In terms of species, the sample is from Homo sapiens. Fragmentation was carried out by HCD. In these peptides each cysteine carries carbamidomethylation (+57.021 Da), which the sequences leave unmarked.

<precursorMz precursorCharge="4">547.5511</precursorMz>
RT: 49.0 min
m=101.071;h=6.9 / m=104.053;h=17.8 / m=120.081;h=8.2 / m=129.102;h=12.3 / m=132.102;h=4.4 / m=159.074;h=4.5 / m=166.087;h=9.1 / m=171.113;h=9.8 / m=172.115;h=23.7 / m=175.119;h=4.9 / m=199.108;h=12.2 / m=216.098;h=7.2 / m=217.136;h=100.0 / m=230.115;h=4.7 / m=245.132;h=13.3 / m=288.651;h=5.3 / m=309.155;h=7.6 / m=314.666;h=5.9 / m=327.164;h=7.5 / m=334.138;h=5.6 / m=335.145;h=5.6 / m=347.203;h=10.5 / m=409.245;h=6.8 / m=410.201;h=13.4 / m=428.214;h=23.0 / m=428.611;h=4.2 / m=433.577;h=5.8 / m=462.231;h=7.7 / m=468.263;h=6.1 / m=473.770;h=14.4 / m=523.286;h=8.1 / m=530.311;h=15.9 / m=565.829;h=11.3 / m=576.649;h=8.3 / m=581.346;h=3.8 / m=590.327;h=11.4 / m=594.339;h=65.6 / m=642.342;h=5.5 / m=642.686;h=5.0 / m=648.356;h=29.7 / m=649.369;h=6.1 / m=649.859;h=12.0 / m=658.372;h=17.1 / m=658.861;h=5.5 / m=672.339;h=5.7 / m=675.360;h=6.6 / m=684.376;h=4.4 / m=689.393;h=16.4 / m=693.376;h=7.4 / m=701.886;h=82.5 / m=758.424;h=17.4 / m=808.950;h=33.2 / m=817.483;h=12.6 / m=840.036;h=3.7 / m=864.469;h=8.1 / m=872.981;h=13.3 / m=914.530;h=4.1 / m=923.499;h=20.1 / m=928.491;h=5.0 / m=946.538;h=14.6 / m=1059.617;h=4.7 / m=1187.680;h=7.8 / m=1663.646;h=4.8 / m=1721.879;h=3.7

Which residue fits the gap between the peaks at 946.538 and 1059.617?
A difference of 113.079 is observed; it matches leucine or isoleucine (L/I), residue mass 113.084.

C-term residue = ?
Arginine, symbol R.

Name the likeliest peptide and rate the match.
MLPTQTISQGAIEKVKDATR (firm)

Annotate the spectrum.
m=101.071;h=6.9 Imm-Q / m=104.053;h=17.8 Imm-M / m=120.081;h=8.2 n/a / m=129.102;h=12.3 n/a / m=132.102;h=4.4 n/a / m=159.074;h=4.5 n/a / m=166.087;h=9.1 n/a / m=171.113;h=9.8 int(PT-CO) / m=172.115;h=23.7 n/a / m=175.119;h=4.9 y1 / m=199.108;h=12.2 int(PT) / m=216.098;h=7.2 int(SQ) / m=217.136;h=100.0 a2 / m=230.115;h=4.7 int(TQ) / m=245.132;h=13.3 b2 / m=288.651;h=5.3 n/a / m=309.155;h=7.6 int(PTQ-H2O) / m=314.666;h=5.9 n/a / m=327.164;h=7.5 int(PTQ) / m=334.138;h=5.6 n/a / m=335.145;h=5.6 n/a / m=347.203;h=10.5 y3 / m=409.245;h=6.8 y7²⁺ / m=410.201;h=13.4 n/a / m=428.214;h=23.0 int(PTQT) / m=428.611;h=4.2 n/a / m=433.577;h=5.8 n/a / m=462.231;h=7.7 y4 / m=468.263;h=6.1 y13³⁺ / m=473.770;h=14.4 y8²⁺ / m=523.286;h=8.1 n/a / m=530.311;h=15.9 y9²⁺ / m=565.829;h=11.3 y10²⁺ / m=576.649;h=8.3 n/a / m=581.346;h=3.8 n/a / m=590.327;h=11.4 y5 / m=594.339;h=65.6 y11²⁺ / m=642.342;h=5.5 n/a / m=642.686;h=5.0 n/a / m=648.356;h=29.7 y18³⁺ / m=649.369;h=6.1 y12-H2O²⁺ / m=649.859;h=12.0 y12-NH3²⁺ / m=658.372;h=17.1 y12²⁺ / m=658.861;h=5.5 n/a / m=672.339;h=5.7 b6 / m=675.360;h=6.6 n/a / m=684.376;h=4.4 n/a / m=689.393;h=16.4 y6 / m=693.376;h=7.4 y13-NH3²⁺ / m=701.886;h=82.5 y13²⁺ / m=758.424;h=17.4 y14²⁺ / m=808.950;h=33.2 y15²⁺ / m=817.483;h=12.6 y7 / m=840.036;h=3.7 n/a / m=864.469;h=8.1 y16-NH3²⁺ / m=872.981;h=13.3 y16²⁺ / m=914.530;h=4.1 n/a / m=923.499;h=20.1 y17²⁺ / m=928.491;h=5.0 n/a / m=946.538;h=14.6 y8 / m=1059.617;h=4.7 y9 / m=1187.680;h=7.8 y11 / m=1663.646;h=4.8 n/a / m=1721.879;h=3.7 n/a

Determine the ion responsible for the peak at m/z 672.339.
You are looking at b6 at m/z 672.339, which corresponds to the first 6 residues (MLPTQT), charge 1+.

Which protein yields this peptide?
Carbamoyl-phosphate synthase [ammonia], mitochondrial (CPS1, P31327), residues 1209 to 1228.

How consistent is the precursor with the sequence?
Expected m/z 547.5505; deviation +1.1 ppm.

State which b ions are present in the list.
b2 and b6.